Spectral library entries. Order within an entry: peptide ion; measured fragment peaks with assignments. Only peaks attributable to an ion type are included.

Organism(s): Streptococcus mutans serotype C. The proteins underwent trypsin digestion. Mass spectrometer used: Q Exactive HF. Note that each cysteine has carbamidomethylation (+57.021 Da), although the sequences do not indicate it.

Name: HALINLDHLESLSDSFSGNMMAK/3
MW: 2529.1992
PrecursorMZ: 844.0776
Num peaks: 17
181.1082 248 a2+
201.1236 227 y2-NH3+
209.1020 999 b2+
218.1498 189 y2+
304.1742 181 b3-H2O+
322.1827 252 b3+
457.7490 501 b8++
570.2906 220 b10-NH3++
578.8027 237 b10++
613.3190 210 b11-H2O++
622.3256 197 b11++
777.4216 857 b7+
823.4117 191 b15++
972.4259 313 y9+
1087.4364 183 y10+
1174.4960 315 y11+
1503.6241 205 y14+
Assignment confidence: firm